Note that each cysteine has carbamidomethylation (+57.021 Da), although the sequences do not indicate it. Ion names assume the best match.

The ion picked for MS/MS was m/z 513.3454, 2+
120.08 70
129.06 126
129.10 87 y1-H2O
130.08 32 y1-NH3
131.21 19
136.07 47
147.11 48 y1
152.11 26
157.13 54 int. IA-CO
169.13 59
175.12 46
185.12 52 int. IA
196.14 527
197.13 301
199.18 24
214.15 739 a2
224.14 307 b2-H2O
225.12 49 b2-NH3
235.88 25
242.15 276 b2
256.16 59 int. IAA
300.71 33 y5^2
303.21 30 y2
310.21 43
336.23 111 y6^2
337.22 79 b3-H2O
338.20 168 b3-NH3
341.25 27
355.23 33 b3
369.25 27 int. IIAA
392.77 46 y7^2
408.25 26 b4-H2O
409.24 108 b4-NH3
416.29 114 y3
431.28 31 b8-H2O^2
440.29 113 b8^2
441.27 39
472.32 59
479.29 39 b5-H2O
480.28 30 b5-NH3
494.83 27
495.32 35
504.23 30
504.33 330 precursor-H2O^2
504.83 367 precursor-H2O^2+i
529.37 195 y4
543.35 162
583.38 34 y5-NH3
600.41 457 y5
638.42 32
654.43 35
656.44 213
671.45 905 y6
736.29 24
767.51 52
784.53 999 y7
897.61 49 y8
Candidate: QIIAALLRK (prob. 0.99)
Elemental formula: C47H88N14O11
Precursor error: +0.5 ppm
Explained intensity: 75%
Bond coverage: 8 of 8
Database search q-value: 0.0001
Order not fixed by the main ion series: none

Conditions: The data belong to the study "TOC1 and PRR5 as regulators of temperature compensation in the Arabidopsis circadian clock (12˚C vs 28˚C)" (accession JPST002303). The sample was sourced from Arabidopsis thaliana. Proteins were proteolysed with trypsin. The instrument in this experiment was Orbitrap Exploris 480; ions were fragmented by HCD.